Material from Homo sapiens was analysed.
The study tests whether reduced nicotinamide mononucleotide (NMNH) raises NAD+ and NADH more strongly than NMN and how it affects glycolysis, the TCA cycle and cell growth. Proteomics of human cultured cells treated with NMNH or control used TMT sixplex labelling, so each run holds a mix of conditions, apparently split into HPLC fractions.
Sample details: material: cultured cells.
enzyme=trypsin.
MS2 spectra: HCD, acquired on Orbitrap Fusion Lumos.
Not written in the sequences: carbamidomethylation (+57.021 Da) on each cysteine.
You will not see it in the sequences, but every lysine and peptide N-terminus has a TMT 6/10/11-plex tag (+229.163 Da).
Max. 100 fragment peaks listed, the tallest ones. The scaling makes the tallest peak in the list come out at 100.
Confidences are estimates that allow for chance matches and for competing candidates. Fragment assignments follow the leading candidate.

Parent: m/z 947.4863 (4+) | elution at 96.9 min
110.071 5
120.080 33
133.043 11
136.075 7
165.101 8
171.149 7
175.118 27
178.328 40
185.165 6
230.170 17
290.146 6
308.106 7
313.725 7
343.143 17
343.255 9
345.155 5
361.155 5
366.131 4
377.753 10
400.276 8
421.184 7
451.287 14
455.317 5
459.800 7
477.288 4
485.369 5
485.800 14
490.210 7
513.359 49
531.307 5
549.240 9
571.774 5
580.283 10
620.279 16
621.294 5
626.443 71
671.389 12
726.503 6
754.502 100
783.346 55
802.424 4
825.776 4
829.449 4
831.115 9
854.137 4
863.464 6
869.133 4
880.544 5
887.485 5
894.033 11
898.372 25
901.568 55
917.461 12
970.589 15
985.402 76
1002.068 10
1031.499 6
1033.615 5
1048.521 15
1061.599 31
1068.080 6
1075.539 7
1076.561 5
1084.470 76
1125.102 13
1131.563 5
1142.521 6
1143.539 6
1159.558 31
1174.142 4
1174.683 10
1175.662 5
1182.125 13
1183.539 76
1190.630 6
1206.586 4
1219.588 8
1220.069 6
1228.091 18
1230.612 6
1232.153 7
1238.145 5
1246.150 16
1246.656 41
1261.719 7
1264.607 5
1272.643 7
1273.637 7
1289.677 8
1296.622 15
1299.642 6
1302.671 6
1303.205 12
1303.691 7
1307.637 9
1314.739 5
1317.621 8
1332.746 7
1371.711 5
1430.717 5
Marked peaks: 120.08: Imm-F, 133.04: Imm-C(cam), 136.08: Imm-Y, 175.12: y1, 230.17: tag ion, 290.15: y2, 308.11: internal-FC, 343.14: internal-CLS-H2O, 343.26: b1, 361.16: internal-CLS, 366.13: internal-SDY, 400.28: b2, 421.18: y3, 455.32: internal-PK, 485.37: a3, 513.36: b3, 549.24: y4, 620.28: y5, 626.44: b4, 671.39: internal-PKTD, 726.50: a5, 754.50: b5, 783.35: y6, 894.03: b12++, 898.37: y7, 901.57: b6, 917.46: internal-PKTDMD, 985.40: y8, 1002.07: b14++, 1061.60: b7, 1084.47: y9, 1125.10: b16++, 1174.68: b8, 1182.13: b17++, 1183.54: y10, 1219.59: y19-NH3++, 1228.09: y19++, 1246.15: b18++, 1246.66: b18++ M+1, 1261.72: b9, 1296.62: y11, 1314.74: b10-H2O, 1332.75: b10
Candidate sequences: {"IGLIQFCLSAPKTDMDNQIVVSDYAQMDR": 0.99}
Mods: only the fixed ones | Theoretical neutral mass: 3785.9196 Da | Precursor error: -0.9 ppm | Intensity explained: 70% | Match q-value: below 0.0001 | From protein: T-complex protein 1 subunit delta (CCT4, P50991) | Residues: 246-274 | Neutral mass: 3785.916 Da